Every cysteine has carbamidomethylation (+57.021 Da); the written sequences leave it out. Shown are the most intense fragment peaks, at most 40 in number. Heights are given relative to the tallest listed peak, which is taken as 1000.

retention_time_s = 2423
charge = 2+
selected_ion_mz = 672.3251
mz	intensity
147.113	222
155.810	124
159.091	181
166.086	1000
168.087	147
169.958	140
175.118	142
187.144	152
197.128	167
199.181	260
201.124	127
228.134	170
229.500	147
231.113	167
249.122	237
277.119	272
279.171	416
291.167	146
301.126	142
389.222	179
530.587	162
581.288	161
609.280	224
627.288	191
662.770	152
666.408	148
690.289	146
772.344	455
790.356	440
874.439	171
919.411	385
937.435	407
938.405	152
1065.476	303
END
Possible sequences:
- EFVNHYFQLF	0.99
Elemental formula: C67H86N14O16
Calculated mass: 1342.6346 Da
Precursor mass error: +0.8 ppm
Share of listed intensity explained: 56%
Termini: one end was not made by the enzyme
Order taken from the database: E1-F2, V3-H5
Marked peaks: y1 166.086, b6-18 772.344, b6 790.356, y2 279.171, b7 937.435, b7-18 919.411, b8 1065.476, b2 277.119, a2 249.122, b5-18 609.280, b5 627.288, y3-18 389.222

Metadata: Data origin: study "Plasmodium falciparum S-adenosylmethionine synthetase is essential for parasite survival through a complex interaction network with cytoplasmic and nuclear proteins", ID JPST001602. Protease used: trypsin. Fragmentation: HCD.